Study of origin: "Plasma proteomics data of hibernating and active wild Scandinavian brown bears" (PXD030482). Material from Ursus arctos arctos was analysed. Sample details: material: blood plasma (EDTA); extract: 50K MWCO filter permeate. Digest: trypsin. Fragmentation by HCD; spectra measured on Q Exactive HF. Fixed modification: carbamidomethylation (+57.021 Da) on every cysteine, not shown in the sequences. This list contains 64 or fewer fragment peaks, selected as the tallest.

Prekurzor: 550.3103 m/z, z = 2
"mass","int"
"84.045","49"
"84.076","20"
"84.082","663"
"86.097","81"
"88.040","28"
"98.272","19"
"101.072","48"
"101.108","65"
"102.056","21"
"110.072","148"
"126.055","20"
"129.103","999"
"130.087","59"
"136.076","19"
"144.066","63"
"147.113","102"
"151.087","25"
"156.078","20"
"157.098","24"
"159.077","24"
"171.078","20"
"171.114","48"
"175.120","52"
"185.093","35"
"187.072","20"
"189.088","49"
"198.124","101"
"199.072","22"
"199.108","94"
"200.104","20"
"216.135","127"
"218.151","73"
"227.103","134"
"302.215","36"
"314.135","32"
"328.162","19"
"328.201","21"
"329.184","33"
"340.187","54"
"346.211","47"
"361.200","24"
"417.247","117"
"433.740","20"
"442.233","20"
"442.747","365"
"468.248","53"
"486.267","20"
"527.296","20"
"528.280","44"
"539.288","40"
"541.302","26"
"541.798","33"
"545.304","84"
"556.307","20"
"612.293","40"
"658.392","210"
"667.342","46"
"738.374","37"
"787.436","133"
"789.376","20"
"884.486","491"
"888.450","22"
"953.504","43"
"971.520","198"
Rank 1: KSPELQAQAK - 99%
Chemical formula: C47H82N14O16; Mass error: +2.5 ppm; Matched intensity: 86%; Cleavage: one end was not made by the enzyme; Residues whose order the peaks leave open: none
What each peak is:
imm. E-18 84.045
imm. K-17 84.082
imm. L/I 86.097
imm. Q 101.072
a1 101.108
imm. E 102.056
y1-18 129.103
y1-17 130.087
y1 147.113
SP-28 internal 157.098
SP internal 185.093
b2-18 198.124
b2-17 199.108
QA internal 200.104
b2 216.135
y2 218.151
PE internal 227.103
SPE internal 314.135
QAQ internal 328.162
y3-18 328.201
y3-17 329.184
PEL internal 340.187
y3 346.211
y4 417.247
y8-18^2 433.740
b4 442.233
y8^2 442.747
b9-18^2 468.248
y9^2 486.267
y5-17 528.280
PELQA internal 539.288
precursor-18^2 541.302
precursor-17^2 541.798
y5 545.304
y6 658.392
PELQAQ internal 667.342
y7 787.436
y8 884.486
b9 953.504
y9 971.520